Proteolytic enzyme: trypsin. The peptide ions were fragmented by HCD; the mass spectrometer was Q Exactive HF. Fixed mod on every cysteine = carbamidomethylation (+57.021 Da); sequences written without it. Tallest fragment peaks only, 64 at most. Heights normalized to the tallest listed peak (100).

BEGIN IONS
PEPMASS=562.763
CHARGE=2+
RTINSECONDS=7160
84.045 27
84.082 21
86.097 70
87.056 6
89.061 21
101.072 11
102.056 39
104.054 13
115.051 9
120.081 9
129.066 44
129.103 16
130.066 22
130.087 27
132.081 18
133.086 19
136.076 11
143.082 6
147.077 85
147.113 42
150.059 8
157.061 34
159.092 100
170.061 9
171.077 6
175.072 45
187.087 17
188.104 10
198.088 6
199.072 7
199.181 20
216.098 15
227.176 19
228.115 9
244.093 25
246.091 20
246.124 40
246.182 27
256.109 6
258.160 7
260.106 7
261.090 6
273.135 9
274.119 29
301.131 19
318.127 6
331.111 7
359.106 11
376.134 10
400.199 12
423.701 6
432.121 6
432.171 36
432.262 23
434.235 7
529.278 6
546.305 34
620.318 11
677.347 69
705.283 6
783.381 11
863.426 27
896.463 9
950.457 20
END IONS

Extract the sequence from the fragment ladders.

Charge 2+ and m/z 562.763 put the neutral mass of the precursor at 1123.511 Da.

With water plus a proton (19.018) as the starting point, the y ladder from the C-terminus reads:
y1 147.113: +128.095 = K
y2 246.182: +99.069 = V
y3 432.262: +186.080 = W
y4 546.305: +114.043 = N
y5 677.347: +131.042 = M
y6 863.426: +186.079 = W
y7 950.457: +87.031 = S
What remains between the final y ion and the whole peptide (MH+)? 174.06 = perhaps S + S

Together the steps give (174.06 Da)SWMNWVK, with each open stretch written as its mass.

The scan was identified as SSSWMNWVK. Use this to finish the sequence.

174.06 Da is SS, whose residues add up to 174.064.
Peptide mass: 1123.512 Da (calculated).

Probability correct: 99%
Fragment matches: 84.082 (imm. K-NH3); 87.056 (imm. N); 104.054 (imm. M); 129.103 (y1-H2O); 130.087 (y1-NH3); 147.077 (a2); 147.113 (y1); 157.061 (b2-H2O); 159.092 (imm. W); 175.072 (b2); 244.093 (b3-H2O); 246.091 (internal-MN); 246.124 (internal-SW-CO); 246.182 (y2); 256.109 (internal-SW-H2O); 273.135 (internal-NW-CO); 274.119 (internal-SW); 301.131 (internal-NW); 318.127 (internal-WM); 400.199 (internal-NWV); 423.701 (y6-NH3(2+)); 432.171 (internal-WMN); 432.262 (y3); 529.278 (y4-NH3); 546.305 (y4); 677.347 (y5); 863.426 (y6); 950.457 (y7)